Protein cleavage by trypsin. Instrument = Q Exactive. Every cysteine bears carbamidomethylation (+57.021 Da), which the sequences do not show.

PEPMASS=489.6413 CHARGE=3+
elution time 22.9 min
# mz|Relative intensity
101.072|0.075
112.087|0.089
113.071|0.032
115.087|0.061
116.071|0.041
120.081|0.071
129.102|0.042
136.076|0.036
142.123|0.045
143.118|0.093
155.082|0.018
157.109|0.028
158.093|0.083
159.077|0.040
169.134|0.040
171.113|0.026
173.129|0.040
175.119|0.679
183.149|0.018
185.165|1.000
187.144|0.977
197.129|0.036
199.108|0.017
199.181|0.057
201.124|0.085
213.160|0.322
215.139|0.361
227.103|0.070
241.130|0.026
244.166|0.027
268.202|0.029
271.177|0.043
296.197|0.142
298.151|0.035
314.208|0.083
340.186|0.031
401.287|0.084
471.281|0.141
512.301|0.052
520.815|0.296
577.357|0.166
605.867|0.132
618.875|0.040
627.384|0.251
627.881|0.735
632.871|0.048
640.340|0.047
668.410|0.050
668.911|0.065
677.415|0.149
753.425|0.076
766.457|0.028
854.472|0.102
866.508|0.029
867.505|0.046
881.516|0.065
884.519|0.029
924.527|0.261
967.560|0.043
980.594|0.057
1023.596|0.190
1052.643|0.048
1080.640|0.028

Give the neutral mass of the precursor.
Subtract 1.00728 from the m/z and multiply the result by 3: 1465.902 Da.

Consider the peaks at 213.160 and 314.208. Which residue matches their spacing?
The separation is 101.048, consistent with threonine (T) at residue mass 101.048.

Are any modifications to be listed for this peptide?
No, none to report.

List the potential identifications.
IVTIVGTRPEIIR 99%

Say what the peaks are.
y1 = 175.12, y3 = 401.29, y5 = 627.38, y8++ = 471.28, y9++ = 520.82, y10++ = 577.36, y11++ = 627.88, y12++ = 677.42, b2 = 213.16, b3 = 314.21, y1-H2O = 157.11, y1-NH3 = 158.09, y2-NH3 = 271.18, y6-NH3 = 766.46, y7-NH3 = 867.51, y8-NH3 = 924.53, y9-NH3 = 1023.60, y9-NH3++ = 512.30, y11-H2O++ = 618.88, y12-H2O++ = 668.41, b3-H2O = 296.20, a2 = 185.17, int(GT) = 159.08, int(VT-CO) = 173.13, int(TI-CO) = 187.14, int(TI-H2O) = 197.13, int(PE-CO) = 199.11, int(VT) = 201.12, int(TI) = 215.14, int(PE) = 227.10, int(PEI) = 340.19, R-NH3 immonium = 112.09, y12-H2O++ isotope = 668.91